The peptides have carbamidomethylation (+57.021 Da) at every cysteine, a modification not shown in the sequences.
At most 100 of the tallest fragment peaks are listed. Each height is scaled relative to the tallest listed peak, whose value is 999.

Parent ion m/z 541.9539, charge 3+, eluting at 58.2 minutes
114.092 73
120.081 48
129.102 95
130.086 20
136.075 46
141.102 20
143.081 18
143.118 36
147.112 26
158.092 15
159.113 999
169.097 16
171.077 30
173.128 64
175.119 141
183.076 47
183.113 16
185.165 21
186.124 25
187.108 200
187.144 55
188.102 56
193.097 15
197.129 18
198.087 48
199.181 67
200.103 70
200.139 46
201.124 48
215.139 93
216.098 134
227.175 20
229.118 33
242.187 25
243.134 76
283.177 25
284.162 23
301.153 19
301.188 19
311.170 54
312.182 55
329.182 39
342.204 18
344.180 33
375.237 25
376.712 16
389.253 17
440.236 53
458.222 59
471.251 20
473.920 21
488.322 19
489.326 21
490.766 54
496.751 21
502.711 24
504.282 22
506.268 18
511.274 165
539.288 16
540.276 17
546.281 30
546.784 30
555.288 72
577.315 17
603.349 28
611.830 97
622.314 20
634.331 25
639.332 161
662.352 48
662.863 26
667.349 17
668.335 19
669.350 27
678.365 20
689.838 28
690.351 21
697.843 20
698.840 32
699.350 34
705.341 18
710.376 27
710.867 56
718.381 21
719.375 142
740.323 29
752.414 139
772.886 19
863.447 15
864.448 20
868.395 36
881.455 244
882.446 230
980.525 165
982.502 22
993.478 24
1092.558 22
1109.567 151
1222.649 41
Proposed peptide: SVNTLEVELQAQHR 99%
Mods: none | Mass error: +1.4 ppm | Matched intensity: 67% | Cleavages seen: 11 of 13 | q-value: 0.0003 | From protein: Keratin, type I cytoskeletal 39 (KRT39, Q6A163) | Neutral mass: 1622.840 Da
What each peak is: 158.092: y1-NH3; 159.113: a2; 169.097: b2-H2O; 175.119: y1; 187.108: b2; 187.144: int TL-CO; 188.102: int NT-CO; 197.129: int TL-H2O; 198.087: int NT-H2O; 200.103: int QA; 201.124: int EV-CO; 215.139: int TL; 216.098: int NT; 229.118: int EV; 243.134: int LE; 301.153: b3; 311.170: int NTL-H2O; 329.182: int NTL; 342.204: int LEV; 344.180: int TLE; 376.712: y6 2+; 440.236: y3; 458.222: int NTLE; 490.766: y8 2+; 511.274: y4; 546.281: y9-H2O 2+; 546.784: y9-H2O 2+ isotope; 555.288: y9 2+; 611.830: y10 2+; 639.332: y5; 662.352: y11 2+; 710.376: y12-H2O 2+; 710.867: y12-NH3 2+; 719.375: y12 2+; 752.414: y6; 863.447: y7-H2O; 881.455: y7; 980.525: y8; 1109.567: y9; 1222.649: y10

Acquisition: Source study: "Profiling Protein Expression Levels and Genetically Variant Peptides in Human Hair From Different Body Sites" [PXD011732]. The material is from Homo sapiens. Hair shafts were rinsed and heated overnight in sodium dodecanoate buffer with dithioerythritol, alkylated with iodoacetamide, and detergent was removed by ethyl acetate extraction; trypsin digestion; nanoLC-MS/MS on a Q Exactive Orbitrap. Digestion enzyme: trypsin. Recorded with HCD fragmentation (instrument: Q Exactive).